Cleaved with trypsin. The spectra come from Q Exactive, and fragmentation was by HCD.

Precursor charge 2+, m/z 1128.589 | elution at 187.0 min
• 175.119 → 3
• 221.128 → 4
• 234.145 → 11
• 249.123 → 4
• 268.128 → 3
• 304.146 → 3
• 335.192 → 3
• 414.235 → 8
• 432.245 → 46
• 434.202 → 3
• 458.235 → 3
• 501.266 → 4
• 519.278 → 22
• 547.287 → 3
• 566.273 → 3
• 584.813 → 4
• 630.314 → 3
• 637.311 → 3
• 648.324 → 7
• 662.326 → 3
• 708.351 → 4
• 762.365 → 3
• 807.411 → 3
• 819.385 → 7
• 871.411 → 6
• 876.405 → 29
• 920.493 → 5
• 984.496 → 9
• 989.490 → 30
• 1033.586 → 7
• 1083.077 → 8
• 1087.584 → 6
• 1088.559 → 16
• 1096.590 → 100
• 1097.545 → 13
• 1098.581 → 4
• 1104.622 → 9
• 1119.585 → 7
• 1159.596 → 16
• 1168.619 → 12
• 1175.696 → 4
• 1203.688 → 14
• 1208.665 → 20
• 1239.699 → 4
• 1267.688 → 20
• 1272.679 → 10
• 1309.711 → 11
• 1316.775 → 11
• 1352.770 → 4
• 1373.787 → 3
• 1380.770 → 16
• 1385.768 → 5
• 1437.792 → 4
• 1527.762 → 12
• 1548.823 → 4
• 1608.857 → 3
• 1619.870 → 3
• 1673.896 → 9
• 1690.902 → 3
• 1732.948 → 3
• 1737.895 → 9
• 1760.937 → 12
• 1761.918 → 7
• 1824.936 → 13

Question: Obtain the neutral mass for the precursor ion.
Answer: 2255.163 Da [(m/z − 1.00728) × 2].

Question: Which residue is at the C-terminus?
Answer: The residue is lysine (K).

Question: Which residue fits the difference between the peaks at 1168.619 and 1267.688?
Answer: The gap equals 99.069 and corresponds to valine (V), which has a residue mass of 99.068.

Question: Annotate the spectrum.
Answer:
234.145	y2
335.192	y3
432.245	y4
519.278	y5
648.324	y6
762.365	y7
819.385	y8
876.405	y9
989.490	y10
1088.559	y11
1159.596	y12
1272.679	y13
1385.768	y14
1548.823	y15
1619.870	y16
1690.902	y17
304.146	b2
566.273	b4
637.311	b5
708.351	b6
871.411	b7
984.496	b8
1168.619	b10
584.813	b10++
1267.688	b11
1380.770	b12
1437.792	b13
1608.857	b15
1737.895	b16
1824.936	b17
414.235	y4-H2O
501.266	y5-H2O
630.314	y6-H2O
807.411	b7-CH4SO
920.493	b8-CH4SO
1033.586	b9-CH4SO
1104.622	b10-CH4SO
1203.688	b11-CH4SO
1316.775	b12-CH4SO
1373.787	b13-CH4SO
1673.896	b16-CH4SO
1760.937	b17-CH4SO
1239.699	a11
1352.770	a12
1096.590	precursor-CH4SO++
1119.585	precursor-H2O++

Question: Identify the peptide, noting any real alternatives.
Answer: M(ox)RYVAAYLLAVLGGNESPTSK (near certain)

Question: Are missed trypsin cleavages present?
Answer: The peptide has 1, after R2.

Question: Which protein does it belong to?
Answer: Large ribosomal subunit protein P2 (RPLP2, H0ZHQ4), residues 1 to 21.

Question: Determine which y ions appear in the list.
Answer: y2, y3, y4, y5, y6, y7, y8, y9, y10, y11, y12, y13, y14, y15, y16 and y17.

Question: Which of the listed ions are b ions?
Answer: b2, b4, b5, b6, b7, b8, b10, b11, b12, b13, b15, b16 and b17.